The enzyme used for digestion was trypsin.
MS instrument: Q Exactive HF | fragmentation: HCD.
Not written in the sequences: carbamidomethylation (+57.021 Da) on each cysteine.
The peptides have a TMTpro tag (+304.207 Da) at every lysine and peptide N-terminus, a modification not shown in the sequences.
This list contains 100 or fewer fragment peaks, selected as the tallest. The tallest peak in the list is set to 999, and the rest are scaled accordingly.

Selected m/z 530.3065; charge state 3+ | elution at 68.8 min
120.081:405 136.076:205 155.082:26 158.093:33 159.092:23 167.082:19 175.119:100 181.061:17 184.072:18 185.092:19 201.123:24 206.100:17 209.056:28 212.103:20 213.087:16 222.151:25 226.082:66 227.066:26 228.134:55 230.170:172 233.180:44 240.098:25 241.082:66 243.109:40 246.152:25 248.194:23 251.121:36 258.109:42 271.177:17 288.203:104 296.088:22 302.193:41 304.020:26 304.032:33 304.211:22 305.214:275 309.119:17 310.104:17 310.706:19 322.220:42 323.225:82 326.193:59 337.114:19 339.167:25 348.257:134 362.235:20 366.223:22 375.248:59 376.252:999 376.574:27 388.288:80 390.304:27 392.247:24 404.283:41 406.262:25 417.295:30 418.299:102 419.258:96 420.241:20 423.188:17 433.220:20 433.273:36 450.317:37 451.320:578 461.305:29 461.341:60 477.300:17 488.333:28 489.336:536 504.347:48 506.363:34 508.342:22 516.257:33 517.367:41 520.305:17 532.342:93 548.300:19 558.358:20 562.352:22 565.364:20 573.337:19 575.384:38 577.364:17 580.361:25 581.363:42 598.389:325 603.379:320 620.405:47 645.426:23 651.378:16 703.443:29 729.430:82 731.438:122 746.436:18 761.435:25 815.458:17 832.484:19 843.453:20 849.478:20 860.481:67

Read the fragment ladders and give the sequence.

The uncharged mass of the precursor at m/z 530.3065 (3+) is 1587.898 Da.

y series, reading in from the C-terminus, initial value water plus a proton (19.018):
y1 451.320: +432.302 = K(+304.21)
y2 598.389: +147.069 = F
y3 729.430: +131.041 = M
Step from the final y ion to the whole peptide (MH+): 859.47 = a gap that this step does not resolve

Stepping through the b ions from the N-terminus, beginning from a proton (1.007):
b1 376.252: +375.245 = A with the terminal +304.21
b2 489.336: +113.084 = L/I
b3 603.379: +114.043 = N
b4 731.438: +128.059 = Q
b5 860.481: +129.043 = E
Gap between the last b ion and the whole peptide (MH+, less water): 710.41 = a gap that this step does not resolve

The peptide that matches is AINQEMFK, with a calculated mass of 1587.894 Da. The steps do not tell L from I, so the letters chosen there are not shown by the ladders.

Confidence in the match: 99%
Ion assignments: y1+ at 451.320, y2+ at 598.389, y3+ at 729.430, b1+ at 376.252, b2+ at 489.336, b3+ at 603.379, b4+ at 731.438, b5+ at 860.481, y2-NH3+ at 581.363, b5-NH3+ at 843.453, a1+ at 348.257, a2+ at 461.341, a3+ at 575.384, a4+ at 703.443, a5+ at 832.484, IN internal at 228.134, QE-H2O internal at 240.098, NQ internal at 243.109, QE internal at 258.109, Imm-F at 120.081, cleaved tag at 305.214